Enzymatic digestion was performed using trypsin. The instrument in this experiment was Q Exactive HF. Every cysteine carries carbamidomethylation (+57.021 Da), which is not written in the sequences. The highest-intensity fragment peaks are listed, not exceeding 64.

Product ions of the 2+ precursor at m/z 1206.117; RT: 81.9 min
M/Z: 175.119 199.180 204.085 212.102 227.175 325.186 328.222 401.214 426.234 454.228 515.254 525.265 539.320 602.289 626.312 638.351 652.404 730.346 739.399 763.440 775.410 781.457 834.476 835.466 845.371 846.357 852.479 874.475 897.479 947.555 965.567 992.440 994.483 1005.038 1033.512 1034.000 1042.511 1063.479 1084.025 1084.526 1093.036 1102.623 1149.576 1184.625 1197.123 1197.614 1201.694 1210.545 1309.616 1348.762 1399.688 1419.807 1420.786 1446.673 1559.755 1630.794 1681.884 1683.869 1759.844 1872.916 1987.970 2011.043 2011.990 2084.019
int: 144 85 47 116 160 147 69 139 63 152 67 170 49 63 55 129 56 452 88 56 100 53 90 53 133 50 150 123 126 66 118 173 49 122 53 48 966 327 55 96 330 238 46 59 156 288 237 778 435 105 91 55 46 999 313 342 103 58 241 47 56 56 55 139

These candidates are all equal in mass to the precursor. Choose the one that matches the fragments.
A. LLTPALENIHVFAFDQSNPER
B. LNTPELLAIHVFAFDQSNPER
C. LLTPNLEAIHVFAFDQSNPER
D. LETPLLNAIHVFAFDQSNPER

C. Per candidate, the matched b and y ions number 26 for A, 24 for B, 31 for C and 23 for D.

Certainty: 99%
Fragment annotation:
- 175.119: y1
- 199.180: a2
- 212.102: int PN
- 227.175: b2
- 325.186: int PNL
- 328.222: b3
- 401.214: y3
- 426.234: int LTPN
- 454.228: int PNLE
- 515.254: y4
- 525.265: int PNLEA
- 539.320: b5
- 602.289: y5
- 638.351: int PNLEAI
- 652.404: b6
- 730.346: y6
- 763.440: b7-18
- 834.476: b8-18
- 845.371: y7
- 852.479: b8
- 947.555: b9-18
- 965.567: b9
- 992.440: y8
- 1033.512: y18-18^2
- 1034.000: y18-17^2
- 1042.511: y18^2
- 1063.479: y9
- 1084.025: y19-18^2
- 1084.526: y19-17^2
- 1093.036: y19^2
- 1102.623: b10
- 1149.576: y20^2
- 1197.123: parent-18^2
- 1197.614: parent-17^2
- 1201.694: b11
- 1210.545: y10
- 1309.616: y11
- 1348.762: b12
- 1419.807: b13
- 1446.673: y12
- 1559.755: y13
- 1630.794: y14
- 1681.884: b15
- 1759.844: y15
- 1872.916: y16
- 2011.043: b18
- 2084.019: y18